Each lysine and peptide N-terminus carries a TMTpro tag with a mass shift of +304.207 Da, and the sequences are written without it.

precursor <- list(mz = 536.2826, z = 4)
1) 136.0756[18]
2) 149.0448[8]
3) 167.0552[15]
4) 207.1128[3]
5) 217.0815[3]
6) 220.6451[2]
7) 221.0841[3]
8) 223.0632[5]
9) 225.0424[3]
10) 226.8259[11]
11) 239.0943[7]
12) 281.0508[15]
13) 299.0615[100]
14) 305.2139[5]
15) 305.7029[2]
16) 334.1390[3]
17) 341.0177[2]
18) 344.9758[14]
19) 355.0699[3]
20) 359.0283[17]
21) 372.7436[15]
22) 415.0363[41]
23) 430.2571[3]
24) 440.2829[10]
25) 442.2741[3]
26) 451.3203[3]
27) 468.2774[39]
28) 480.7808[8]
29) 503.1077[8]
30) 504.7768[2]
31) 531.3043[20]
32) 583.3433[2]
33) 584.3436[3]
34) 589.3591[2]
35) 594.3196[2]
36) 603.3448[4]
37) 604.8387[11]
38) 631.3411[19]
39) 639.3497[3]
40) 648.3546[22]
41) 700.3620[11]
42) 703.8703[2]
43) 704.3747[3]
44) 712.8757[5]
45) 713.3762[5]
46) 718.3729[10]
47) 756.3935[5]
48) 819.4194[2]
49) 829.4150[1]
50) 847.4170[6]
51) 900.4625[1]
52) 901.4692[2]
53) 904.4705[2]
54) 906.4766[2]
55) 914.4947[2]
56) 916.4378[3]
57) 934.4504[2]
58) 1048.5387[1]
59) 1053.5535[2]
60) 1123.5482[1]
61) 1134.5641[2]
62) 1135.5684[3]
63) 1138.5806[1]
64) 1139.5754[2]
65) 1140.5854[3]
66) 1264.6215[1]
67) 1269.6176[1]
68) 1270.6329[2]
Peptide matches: {"YYSESFTTDHKR": 0.99}
Formula: C84[13C]14H146N20[15N]4O29
Monoisotopic mass: 2141.1039 Da
Precursor error: -1.2 ppm
Explained intensity: 43%
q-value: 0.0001
Protein match: Uncharacterized protein (Bd2223, Q6ML03)
Precursor neutral mass: 2141.101 Da
Matched peaks: {"136.0756": "Imm-Y", "217.0815": "SE internal", "305.2139": "whole tag", "372.7436": "y3++", "430.2571": "y4++", "440.2829": "a1", "468.2774": "b1", "480.7808": "y5++", "531.3043": "y6++", "603.3448": "a2", "604.8387": "y7++", "631.3411": "b2", "639.3497": "y8-H2O++", "648.3546": "y8++", "700.3620": "b3-H2O", "703.8703": "y9-H2O++", "704.3747": "y9-H2O++ isotope", "712.8757": "y9++", "713.3762": "y9++ isotope", "718.3729": "b3", "756.3935": "y10++", "819.4194": "a4", "847.4170": "b4", "916.4378": "b5-H2O", "934.4504": "b5"}

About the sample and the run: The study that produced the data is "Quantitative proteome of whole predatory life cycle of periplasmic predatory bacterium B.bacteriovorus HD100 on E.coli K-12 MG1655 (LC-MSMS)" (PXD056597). Organism(s): Bdellovibrio bacteriovorus HD100. Sample conditions: strain: HD100 and K-12 MG1655; material: cell pellet; genotype: wild type; medium: Ca/HEPES buffer. The digest was prepared with trypsin. Recorded on Orbitrap Fusion Lumos.